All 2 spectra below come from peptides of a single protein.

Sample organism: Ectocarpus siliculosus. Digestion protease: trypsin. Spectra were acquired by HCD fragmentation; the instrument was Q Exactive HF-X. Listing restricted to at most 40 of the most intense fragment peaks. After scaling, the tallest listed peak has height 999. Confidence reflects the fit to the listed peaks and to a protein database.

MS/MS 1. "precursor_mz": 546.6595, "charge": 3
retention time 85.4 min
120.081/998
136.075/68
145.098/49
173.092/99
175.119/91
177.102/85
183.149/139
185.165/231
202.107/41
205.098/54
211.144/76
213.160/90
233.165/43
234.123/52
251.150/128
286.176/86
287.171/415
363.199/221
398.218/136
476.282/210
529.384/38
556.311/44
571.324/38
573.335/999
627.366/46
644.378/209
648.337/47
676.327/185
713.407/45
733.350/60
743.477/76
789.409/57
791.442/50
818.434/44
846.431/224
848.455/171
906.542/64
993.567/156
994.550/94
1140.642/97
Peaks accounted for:
529.384 → y4
743.477 → y6 +VD
906.542 → y7 +Y
993.567 → y8 +S
1140.642 → y9 +F
627.366 → y10++ +L
713.407 → y12++ +TA
213.160 → b2 +VL
994.550 → b9
185.165 → a2
286.176 → internal LTA
120.081 → F immonium
136.075 → Y immonium
Top candidate: VLTALFSYVDLIRK
Probability correct: 99%
Likely also present: LHFFMIGFAPLTSR, charge 3, m/z 546.29; its peaks: y1 175.119, b2 251.150, y3 363.199, b3 398.218, y4 476.282, y5 573.335, b5 676.327, b6 789.409, y7 791.442, b7 846.431

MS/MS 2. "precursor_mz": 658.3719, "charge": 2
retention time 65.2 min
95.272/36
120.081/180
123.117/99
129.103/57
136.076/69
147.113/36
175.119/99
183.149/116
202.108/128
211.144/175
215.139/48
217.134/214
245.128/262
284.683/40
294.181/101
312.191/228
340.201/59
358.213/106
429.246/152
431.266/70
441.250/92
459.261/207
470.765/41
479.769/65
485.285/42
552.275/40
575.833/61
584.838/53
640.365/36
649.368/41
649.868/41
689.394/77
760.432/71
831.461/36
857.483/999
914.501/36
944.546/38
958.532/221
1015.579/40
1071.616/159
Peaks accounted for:
175.119 → y1 +R
689.394 → y7
760.432 → y8 +A
857.483 → y9 +P
429.246 → y9++
958.532 → y10 +T
479.769 → y10++
1071.616 → y11 +L
584.838 → y12++ +P
245.128 → b2 +FP
358.213 → b3 +L
459.261 → b4 +T
470.765 → y10-H2O++
575.833 → y12-H2O++
340.201 → b3-H2O
441.250 → b4-H2O
217.134 → a2
431.266 → a4
649.368 → precursor-H2O++
183.149 → internal PL-CO
211.144 → internal PL
215.139 → internal LT
294.181 → internal PLT-H2O
312.191 → internal PLT
120.081 → F immonium
649.868 → precursor-H2O++ 13C
Top candidate: FPLTPAGSGSLIR
Probability correct: 99%

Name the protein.
Insulysin (Esi_0007_0230, D8LRX2).

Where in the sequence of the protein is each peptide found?
VLTALFSYVDLIRK (482-495), FPLTPAGSGSLIR (570-582).

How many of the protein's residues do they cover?
Of the 805 residues in the protein, the peptides cover 27, or 3%.